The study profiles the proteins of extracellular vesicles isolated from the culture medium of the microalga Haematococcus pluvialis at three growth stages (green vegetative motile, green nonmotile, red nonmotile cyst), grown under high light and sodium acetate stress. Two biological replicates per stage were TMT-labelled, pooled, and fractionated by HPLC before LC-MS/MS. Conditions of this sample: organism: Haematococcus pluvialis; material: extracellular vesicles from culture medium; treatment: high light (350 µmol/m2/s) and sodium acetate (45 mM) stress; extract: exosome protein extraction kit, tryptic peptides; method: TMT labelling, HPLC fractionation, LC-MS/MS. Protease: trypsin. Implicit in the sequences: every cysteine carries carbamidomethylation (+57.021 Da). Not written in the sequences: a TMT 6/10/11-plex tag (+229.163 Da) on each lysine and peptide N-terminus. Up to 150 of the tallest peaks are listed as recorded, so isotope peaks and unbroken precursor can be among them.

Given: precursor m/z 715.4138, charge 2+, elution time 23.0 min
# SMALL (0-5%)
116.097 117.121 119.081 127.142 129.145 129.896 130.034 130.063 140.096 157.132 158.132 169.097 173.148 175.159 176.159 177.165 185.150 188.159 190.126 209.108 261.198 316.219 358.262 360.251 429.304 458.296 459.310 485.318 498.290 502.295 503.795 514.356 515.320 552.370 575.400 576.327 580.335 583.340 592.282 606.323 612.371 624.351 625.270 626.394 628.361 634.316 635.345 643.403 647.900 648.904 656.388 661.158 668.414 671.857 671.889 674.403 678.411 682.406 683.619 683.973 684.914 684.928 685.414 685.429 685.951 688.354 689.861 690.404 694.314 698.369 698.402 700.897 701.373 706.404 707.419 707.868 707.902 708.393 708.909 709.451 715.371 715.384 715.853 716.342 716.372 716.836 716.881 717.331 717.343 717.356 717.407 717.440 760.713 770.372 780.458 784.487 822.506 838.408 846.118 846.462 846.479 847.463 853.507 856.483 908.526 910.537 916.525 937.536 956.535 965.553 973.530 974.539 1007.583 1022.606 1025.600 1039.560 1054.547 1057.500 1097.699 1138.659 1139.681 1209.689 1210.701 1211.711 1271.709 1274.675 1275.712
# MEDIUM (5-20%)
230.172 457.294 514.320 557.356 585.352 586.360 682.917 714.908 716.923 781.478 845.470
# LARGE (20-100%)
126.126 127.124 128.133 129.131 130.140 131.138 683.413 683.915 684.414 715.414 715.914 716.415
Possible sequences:
  NLGAPPAGM[Oxidation]K (0.99)
Chemical formula: C57[13C]8H110N14[15N]2O17S | Monoisotopic mass: 1428.8165 Da | Precursor mass error: -2.4 ppm | Backbone bonds with an ion: 6 of 9 | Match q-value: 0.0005 | Residues whose order the peaks leave open: N1-L2, P6-A7, G8-M9
Assigned peaks: 126.13 is reporter ion; 127.12 is reporter ion; 128.13 is reporter ion; 129.13 is reporter ion; 129.15 is reporter ion; 130.14 is reporter ion; 131.14 is reporter ion; 316.22 is a_1; 358.26 is y_1-H2O; 429.30 is a_2; 457.29 is b_2; 458.30 is b_2 M+1; 459.31 is y_2-CH4SO; 514.32 is b_3; 515.32 is b_3 M+1; 557.36 is a_4; 580.34 is y_3; 585.35 is b_4; 586.36 is b_4 M+1; 682.41 is b_5; 683.41 is parent-CH4SO++; 683.92 is parent-CH4SO++ M+1; 684.41 is parent-CH4SO++ M+2; 684.91 is parent-CH4SO++ M+3; 706.40 is parent-H2O++; 715.41 is parent++; 715.91 is parent++ M+1; 716.42 is parent++ M+2; 716.92 is parent++ M+3; 781.48 is y_6-CH4SO; 845.47 is y_6; 846.48 is y_6 M+1; 973.53 is y_8; 974.54 is y_8 M+1; 1054.55 is b_9